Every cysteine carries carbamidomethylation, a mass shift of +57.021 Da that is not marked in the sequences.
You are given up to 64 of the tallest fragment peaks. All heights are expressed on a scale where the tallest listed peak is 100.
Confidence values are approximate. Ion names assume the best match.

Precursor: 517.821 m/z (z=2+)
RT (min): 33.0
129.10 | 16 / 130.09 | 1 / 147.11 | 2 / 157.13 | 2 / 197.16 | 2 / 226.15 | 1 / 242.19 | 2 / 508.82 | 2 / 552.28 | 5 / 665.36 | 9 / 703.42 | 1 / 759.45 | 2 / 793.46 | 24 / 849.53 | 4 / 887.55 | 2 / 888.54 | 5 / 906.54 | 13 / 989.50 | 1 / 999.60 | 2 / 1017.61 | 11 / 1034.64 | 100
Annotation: y1 = 147.11, y6 = 552.28, y7 = 665.36, y8 = 793.46, y9 = 906.54, b2 = 242.19, y1-18 = 129.10, y1-17 = 130.09, prec-18(2+) = 508.82, prec = 1034.64
Interpretation: KIKLGGFGSK [85%] / KIKLYNQK [15%]
Mods: none
Explained intensity: 85%
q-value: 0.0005
Source protein: Chromodomain-helicase-DNA-binding protein 4 (CHD4, Q14839)
Position in protein: 295-304
Protein's organism: Homo sapiens
Measured neutral mass: 1033.627 Da
Order taken from the database: G5-S9

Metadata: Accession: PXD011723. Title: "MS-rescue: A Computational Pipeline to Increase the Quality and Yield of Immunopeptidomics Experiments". Species: Homo sapiens. Experimental condition: strain: Jurkat; material: cells; health: T-cell acute lymphoblastic leukemia; treatment: lysis with Triton X-100; dose: 0.113% (w/v); detergent concentration: high relative to critical micelle concentration; extract: HLA class I immunoprecipitation (W6/32); fraction: pooled odd fractions. No digest: the peptides were measured without adding a protease. Note that the instrument was Orbitrap Fusion Lumos.